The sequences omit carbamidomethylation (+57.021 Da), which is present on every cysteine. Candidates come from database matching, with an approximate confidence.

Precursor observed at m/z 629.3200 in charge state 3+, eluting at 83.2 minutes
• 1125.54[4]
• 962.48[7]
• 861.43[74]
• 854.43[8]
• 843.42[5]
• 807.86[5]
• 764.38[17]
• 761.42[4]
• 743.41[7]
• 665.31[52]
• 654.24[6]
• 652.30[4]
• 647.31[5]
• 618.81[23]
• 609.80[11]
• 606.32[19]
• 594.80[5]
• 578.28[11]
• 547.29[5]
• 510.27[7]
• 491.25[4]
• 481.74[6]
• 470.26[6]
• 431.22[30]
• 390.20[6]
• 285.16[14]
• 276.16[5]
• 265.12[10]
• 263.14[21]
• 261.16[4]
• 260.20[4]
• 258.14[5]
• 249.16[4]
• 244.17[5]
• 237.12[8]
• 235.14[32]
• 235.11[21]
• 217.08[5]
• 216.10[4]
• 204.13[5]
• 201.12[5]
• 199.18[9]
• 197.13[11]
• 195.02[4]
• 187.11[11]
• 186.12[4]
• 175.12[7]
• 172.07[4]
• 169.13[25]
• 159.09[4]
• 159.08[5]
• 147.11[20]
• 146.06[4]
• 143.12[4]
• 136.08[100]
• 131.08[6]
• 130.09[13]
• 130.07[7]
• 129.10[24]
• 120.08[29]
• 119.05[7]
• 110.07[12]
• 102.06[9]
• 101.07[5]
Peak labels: {"136.08": "imm. Y", "861.43": "y8", "665.31": "y6", "235.14": "a2", "431.22": "y8^2+", "169.13": "PV-CO internal", "129.10": "y1-H2O", "263.14": "b2", "147.11": "y1", "764.38": "y7", "285.16": "ING internal", "130.09": "y1-NH3", "187.11": "VS internal", "578.28": "y5", "197.13": "PV internal", "265.12": "TY internal", "102.06": "imm. E", "237.12": "y4-H2O^2+", "743.41": "b7-H2O", "962.48": "y9", "390.20": "y3", "481.74": "y9^2+", "843.42": "y8-H2O", "276.16": "y2", "547.29": "b5", "258.14": "y2-H2O", "172.07": "NG internal", "216.10": "TN internal", "491.25": "y4", "761.42": "b7", "1125.54": "y10"}
First choice: VYINGITYTPVSSTNEK
P(correct): 0.99
Chemical formula: C84H132N20O29; Monoisotopic mass: 1884.9469 Da; Error: -4.6 ppm; Intensity explained: 68%; Observed mass: 1884.938 Da

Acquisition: Sample organism: Homo sapiens. Sample details: extract: depleted plasma, basic reversed-phase peptide fraction; fraction: 3. For these spectra the fragmentation method was HCD.